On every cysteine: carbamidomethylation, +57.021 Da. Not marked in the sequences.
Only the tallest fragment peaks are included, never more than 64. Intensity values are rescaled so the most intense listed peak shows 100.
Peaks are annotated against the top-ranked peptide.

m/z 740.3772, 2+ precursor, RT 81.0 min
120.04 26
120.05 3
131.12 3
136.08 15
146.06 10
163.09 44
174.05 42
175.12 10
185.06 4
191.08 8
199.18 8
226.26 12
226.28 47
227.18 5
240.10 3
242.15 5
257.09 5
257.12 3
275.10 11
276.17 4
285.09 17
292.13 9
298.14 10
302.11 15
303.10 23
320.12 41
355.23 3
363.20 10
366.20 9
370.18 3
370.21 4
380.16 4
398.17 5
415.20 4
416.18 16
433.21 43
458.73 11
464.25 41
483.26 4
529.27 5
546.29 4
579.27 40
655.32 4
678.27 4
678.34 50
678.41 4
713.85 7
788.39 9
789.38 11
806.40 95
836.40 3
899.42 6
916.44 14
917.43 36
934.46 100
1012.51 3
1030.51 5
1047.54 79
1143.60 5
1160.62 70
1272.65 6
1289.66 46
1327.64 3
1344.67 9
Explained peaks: 175.12 (y1), 276.17 (y2), 363.20 (y3), 464.25 (y4), 579.27 (y5), 678.34 (y6), 806.40 (y7), 934.46 (y8), 1047.54 (y9), 1160.62 (y10), 1289.66 (y11), 320.12 (b2), 433.21 (b3), 546.29 (b4), 788.39 (y7-H2O), 916.44 (y8-H2O), 917.43 (y8-NH3), 458.73 (y8-H2O(2+)), 1030.51 (y9-NH3), 1143.60 (y10-NH3), 1272.65 (y11-NH3), 302.11 (b2-H2O), 415.20 (b3-H2O), 163.09 (a1), 292.13 (a2), 199.18 (internal LL-CO), 227.18 (internal LL), 242.15 (internal LQ), 257.12 (internal QQ), 355.23 (internal LLQ), 370.21 (internal LQQ)
Candidate: W(+3.99)ELLQQVDTSTR
Estimated probability: 90%
Other candidates: none found
Modifications: oxidation to kynurenine on W1
Formula: C63H102N18O23
Intensity explained: 71%
Backbone bonds with an ion: 11 of 11
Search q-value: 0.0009
Protein's organism: Homo sapiens

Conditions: Organisms in this study: Synechocystis sp. PCC 6803 and Chlamydomonas reinhardtii. The protease used was trypsin. Fragmentation was done with HCD.